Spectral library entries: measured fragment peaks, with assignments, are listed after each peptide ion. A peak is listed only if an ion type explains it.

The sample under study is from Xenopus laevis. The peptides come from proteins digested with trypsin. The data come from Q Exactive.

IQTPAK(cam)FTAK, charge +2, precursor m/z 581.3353
86.097 999 immonium L/I
101.072 61 immonium Q
129.102 373 y(1)-H2O
130.086 66 y(1)-NH3
147.113 135 y(1)
225.123 199 b(2)-NH3
230.113 72 internal QT
242.150 700 b(2)
326.171 30 b(3)-NH3
343.197 166 b(3)
354.214 78 internal PAK(cam)
410.242 168 y(7)++
451.758 132 y(8)-H2O++
460.760 110 y(8)++
466.267 67 y(4)
516.281 202 y(9)-NH3++
572.827 66 parent-NH3++
602.328 55 internal PAK(cam)FT
651.379 51 y(5)
819.472 680 y(7)
920.519 491 y(8)
Probability correct: 0.90

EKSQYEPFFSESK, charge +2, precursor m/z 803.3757
120.081 59 immonium F
129.102 900 y(1)-H2O
147.113 102 y(1)
216.098 153 internal SQ
234.145 356 y(2)
240.134 943 b(2)-H2O
258.145 165 b(2)
327.166 115 b(3)-H2O
345.176 194 b(3)
363.187 68 y(3)
379.162 58 internal SQY
450.219 293 y(4)
455.224 75 b(4)-H2O
473.235 50 b(4)
508.203 57 internal SQYE
597.288 180 y(5)
608.274 61 internal PFFSE
618.288 55 b(5)-H2O
636.300 57 b(5)
738.854 153 y(12)++
744.352 60 y(6)
747.331 114 b(6)-H2O
765.339 96 b(6)
823.401 61 y(7)-H2O
841.409 999 y(7)
952.442 125 y(8)-H2O
970.451 295 y(8)
1133.510 357 y(9)
1244.550 92 y(10)-NH3
1261.580 118 y(10)
1331.590 65 y(11)-NH3
1348.610 561 y(11)
Probability correct: 0.99

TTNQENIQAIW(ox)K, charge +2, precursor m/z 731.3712
129.102 161 y(1)-H2O
130.086 199 y(1)-NH3
147.113 179 y(1)
185.092 86 b(2)-H2O
203.103 160 b(2)
243.109 177 internal NQ
299.135 75 b(3)-H2O
316.164 50 internal IW(ox)
331.176 999 y(2)-H2O
349.187 354 y(2)
372.151 46 internal NQE
427.230 52 internal NIQA
445.205 62 b(4)
462.273 89 y(3)
533.309 250 y(4)
644.337 70 y(5)-NH3
661.369 167 y(5)
774.457 98 y(6)
888.494 210 y(7)
1000.480 75 b(9)
1017.540 209 y(8)
1128.560 49 y(9)-NH3
1145.600 85 y(9)
1259.640 103 y(10)
Probability correct: 0.90